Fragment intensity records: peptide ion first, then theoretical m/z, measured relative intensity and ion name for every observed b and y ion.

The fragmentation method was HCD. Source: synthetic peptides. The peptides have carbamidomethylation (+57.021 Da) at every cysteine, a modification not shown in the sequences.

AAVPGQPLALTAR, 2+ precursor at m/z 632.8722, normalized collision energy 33
143.081 7 b2
175.119 7 y1
242.150 7 b3
246.156 1 y2
339.203 3 b4
347.204 5 y3
371.235 4 y7 2+
396.224 1 b5
435.264 1 y8 2+
460.288 6 y4
512.301 25 y10 2+
524.283 1 b6
531.325 8 y5
561.835 4 y11 2+
644.409 4 y6
741.462 100 y7
869.520 5 y8
926.542 19 y9
1023.595 80 y10
1122.663 1 y11

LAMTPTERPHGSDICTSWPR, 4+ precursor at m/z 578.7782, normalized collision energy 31
136.589 1 y2 2+
175.119 24 y1
185.128 94 b2
229.629 1 y3 2+
272.172 66 y2
316.169 13 b3
323.669 3 y5 2+
403.684 10 y6 2+
417.217 14 b4
458.251 59 y3
460.226 1 y7 2+
517.740 1 y8 2+
523.584 1 y13 3+
545.283 85 y4
567.790 2 b10 2+
596.301 42 b11 2+
600.281 1 y15 3+
632.632 43 y16 3+
646.331 100 y5
666.315 24 y17 3+
697.330 66 b13 2+
706.822 1 y12 2+
709.995 3 y18 3+
713.331 1 b19 3+
733.674 4 y19 3+
753.872 25 b14 2+
784.873 1 y13 2+
806.361 45 y6
833.887 4 b15 2+
849.394 6 y14 2+
899.918 10 y15 2+
919.445 9 y7
927.927 2 b17 2+
948.445 70 y16 2+
998.968 17 y17 2+
1034.472 3 y8
1064.489 1 y18 2+
1069.493 1 b19 2+
1121.504 1 y9
1134.572 2 b10
1178.526 1 y10
1191.594 2 b11
1393.653 2 b13
1412.638 2 y12
1506.737 1 b14

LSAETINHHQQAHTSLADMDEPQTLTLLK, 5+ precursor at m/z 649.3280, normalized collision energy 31
147.113 82 y1
187.144 3 y3 2+
201.123 54 b2
260.197 26 y2
272.160 11 b3
335.170 3 b9 3+
344.734 1 y6 2+
373.281 5 y3
457.289 100 y8 2+
474.329 16 y4
502.251 16 b5
502.251 16 b9 2+
587.413 16 y5
590.296 22 b16 3+
652.317 96 b18 3+
688.460 43 y6
702.358 8 y12 2+
734.340 13 b20 3+
747.379 12 y20 3+
777.354 9 b21 3+
816.519 13 y7
828.398 3 b15 2+
837.935 2 y15 2+
852.391 6 b23 3+
866.437 3 b8
884.940 3 b16 2+
888.458 6 y16 2+
913.572 22 y8
977.972 37 b18 2+
1003.496 3 b9
1043.492 3 b19 2+
1165.527 6 b21 2+
1330.650 4 b12

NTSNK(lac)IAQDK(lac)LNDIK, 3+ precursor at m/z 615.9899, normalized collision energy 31
147.113 16 y1
216.098 6 b2
260.197 8 y2
309.148 7 b5 2+
365.690 1 b6 2+
375.224 2 y3
401.209 2 b7 2+
401.737 3 y6 2+
417.173 3 b4
489.267 6 y4
523.280 2 y8 2+
602.351 11 y5
615.340 100 y10 2+
617.289 27 b5
679.352 2 b11 2+
730.373 7 b6
736.373 1 b12 2+
793.886 1 b13 2+
801.410 3 b7
802.467 5 y6
917.494 11 y7
929.469 1 b8
1044.496 1 b9
1045.552 7 y8
1116.589 5 y9
1229.674 2 y10
1244.612 1 b10

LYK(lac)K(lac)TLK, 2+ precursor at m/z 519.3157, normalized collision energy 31
147.113 23 y1
260.197 5 y2
277.155 15 b2
339.197 1 b4 2+
361.245 13 y3
381.242 9 y5 2+
389.721 1 b5 2+
462.774 28 y6 2+
477.271 8 b3
561.361 35 y4
677.387 1 b4
761.477 100 y5
778.435 2 b5
891.519 1 b6
924.540 52 y6

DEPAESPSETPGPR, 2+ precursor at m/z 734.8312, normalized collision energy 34
175.119 37 y1
245.077 11 b2
272.172 5 y2
329.193 4 y3
342.130 7 b3
413.167 6 b4
420.714 5 y8 2+
426.246 20 y4
464.230 5 y9 2+
527.294 16 y5
542.209 4 b5
612.796 35 y12 2+
743.368 8 y7
840.421 100 y8
927.453 85 y9
1056.496 48 y10
1127.533 27 y11
1224.585 17 y12

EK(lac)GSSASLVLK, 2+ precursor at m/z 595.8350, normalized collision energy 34
147.113 23 y1
260.197 24 y2
330.166 20 b2
359.265 14 y3
387.187 1 b3
472.349 5 y4
531.314 7 y10 2+
559.381 11 y5
630.419 11 y6
717.451 20 y7
804.483 17 y8
861.504 100 y9

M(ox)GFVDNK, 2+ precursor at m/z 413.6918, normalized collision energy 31
147.113 53 y1
205.064 25 b2
238.129 1 y4 2+
261.156 100 y2
311.663 2 y5 2+
340.174 4 y6 2+
352.133 23 b3
376.183 38 y3
451.201 3 b4
475.251 50 y4
566.228 4 b5
622.320 20 y5
679.341 26 y6
680.271 1 b6

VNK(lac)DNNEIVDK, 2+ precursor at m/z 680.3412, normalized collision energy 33
147.113 82 y1
214.119 22 b2
262.140 75 y2
361.208 69 y3
414.235 28 b3
474.292 28 y4
529.262 8 b4
573.786 24 y9 2+
603.335 12 y5
630.807 10 y10 2+
717.378 18 y6
831.421 43 y7
946.448 100 y8
1146.564 67 y9
1260.607 15 y10

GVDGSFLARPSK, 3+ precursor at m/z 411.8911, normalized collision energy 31
147.113 100 y1
157.097 73 b2
234.145 6 y2
272.124 4 b3
279.672 1 y5 2+
329.146 5 b4
331.198 22 y3
409.748 21 y7 2+
453.264 18 y8 2+
481.775 29 y9 2+
487.299 16 y4
539.288 84 y10 2+
544.280 3 b11 2+
558.336 58 y5
671.420 36 y6
676.330 1 b7
747.367 7 b8
818.488 22 y7
905.520 2 y8
962.542 1 y9